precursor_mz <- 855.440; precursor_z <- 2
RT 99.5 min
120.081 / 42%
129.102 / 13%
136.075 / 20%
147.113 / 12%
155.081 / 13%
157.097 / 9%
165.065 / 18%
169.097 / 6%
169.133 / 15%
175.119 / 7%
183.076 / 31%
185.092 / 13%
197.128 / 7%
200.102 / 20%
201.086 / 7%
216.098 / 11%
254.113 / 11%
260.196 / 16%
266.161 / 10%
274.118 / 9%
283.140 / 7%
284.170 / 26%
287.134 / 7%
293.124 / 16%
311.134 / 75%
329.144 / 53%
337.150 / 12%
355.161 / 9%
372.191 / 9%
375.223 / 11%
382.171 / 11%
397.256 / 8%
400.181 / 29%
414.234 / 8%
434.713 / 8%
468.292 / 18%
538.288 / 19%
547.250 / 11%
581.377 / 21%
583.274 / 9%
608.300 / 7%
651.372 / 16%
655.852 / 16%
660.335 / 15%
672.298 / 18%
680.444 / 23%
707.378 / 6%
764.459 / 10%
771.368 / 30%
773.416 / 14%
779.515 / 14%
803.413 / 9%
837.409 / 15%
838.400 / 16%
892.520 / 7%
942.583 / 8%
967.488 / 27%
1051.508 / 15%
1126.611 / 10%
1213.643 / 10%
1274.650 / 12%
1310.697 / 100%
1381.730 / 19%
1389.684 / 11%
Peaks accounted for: y(1) +K 147.113; y(2) +L 260.196; y(3) +D 375.223; y(4) +Y 538.288; y(5) +L 651.372; y(6) +L 764.459; y(9) +SFQ 1126.611; y(10) +S 1213.643; y(11) +P 1310.697; y(11)++ 655.852; y(12) +A 1381.730; b(2) +[Acetyl]-AS 201.086; b(3) +Q 329.144; b(4) +A 400.181; y(1)-H2O 129.102; b(2)-H2O 183.076; b(3)-H2O 311.134; b(4)-H2O 382.171; internal PS-CO 157.097; internal AP 169.097; internal PS 185.092; internal QA 200.102; internal SQ 216.098; internal SQA 287.134; internal PSSFQ 547.250; internal PSSFQL 660.335; Imm-F 120.081; Imm-Y 136.075
Candidate sequences:
  [Acetyl]-ASQAPSSFQLLYDLK (confidence 0.80)
Measured neutral mass: 1708.865 Da

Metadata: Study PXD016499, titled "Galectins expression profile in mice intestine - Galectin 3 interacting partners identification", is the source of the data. Sample source (organism): Mus musculus. Sample conditions: strain: C57BL/6; material: jejunum enterocytes. Peptides were generated by digestion with trypsin. The method of fragmentation was HCD.